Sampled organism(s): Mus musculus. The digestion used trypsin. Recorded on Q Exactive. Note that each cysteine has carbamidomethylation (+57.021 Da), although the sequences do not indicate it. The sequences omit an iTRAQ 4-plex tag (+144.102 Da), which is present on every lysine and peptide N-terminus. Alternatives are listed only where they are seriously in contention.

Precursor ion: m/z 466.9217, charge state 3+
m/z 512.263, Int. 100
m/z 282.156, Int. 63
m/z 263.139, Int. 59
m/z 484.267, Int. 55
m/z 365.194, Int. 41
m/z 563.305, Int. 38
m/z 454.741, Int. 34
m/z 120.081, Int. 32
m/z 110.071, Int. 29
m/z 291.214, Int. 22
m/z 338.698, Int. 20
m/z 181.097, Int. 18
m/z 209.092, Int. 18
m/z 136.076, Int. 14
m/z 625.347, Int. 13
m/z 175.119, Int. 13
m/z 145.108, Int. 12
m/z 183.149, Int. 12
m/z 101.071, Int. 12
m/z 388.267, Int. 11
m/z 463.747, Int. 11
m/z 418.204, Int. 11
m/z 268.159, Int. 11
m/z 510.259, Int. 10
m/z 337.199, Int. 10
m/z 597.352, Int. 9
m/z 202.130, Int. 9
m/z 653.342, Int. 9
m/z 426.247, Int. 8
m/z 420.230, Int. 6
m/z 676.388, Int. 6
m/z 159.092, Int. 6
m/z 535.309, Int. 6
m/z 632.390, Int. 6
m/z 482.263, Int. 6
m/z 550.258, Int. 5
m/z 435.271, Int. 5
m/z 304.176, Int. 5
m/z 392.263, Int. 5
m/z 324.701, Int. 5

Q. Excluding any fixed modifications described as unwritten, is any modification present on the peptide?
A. No modifications to list.

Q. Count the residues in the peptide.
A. The peptide is 11 residues long.

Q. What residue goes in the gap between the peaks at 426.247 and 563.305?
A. The observed gap, 137.058, agrees with the residue mass of histidine (H), 137.059.

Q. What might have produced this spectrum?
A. SPPHIYSPIPF, confident

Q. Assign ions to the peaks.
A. imm H = 110.071, imm F = 120.081, imm Y = 136.076, cleaved tag = 145.108, y2 = 263.139, b4++ = 282.156, b5++ = 338.698, b6++ = 420.230, b3 = 426.247, b7-H2O++ = 454.741, b7++ = 463.747, a4 = 535.309, b4 = 563.305, b5 = 676.388

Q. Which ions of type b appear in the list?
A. b3, b4, b5, b6 and b7.

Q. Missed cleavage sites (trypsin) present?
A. Zero.

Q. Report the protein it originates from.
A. Lanosterol 14-alpha demethylase (Cyp51a1, Q8K0C4), residues 60 to 70.

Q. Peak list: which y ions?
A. y2.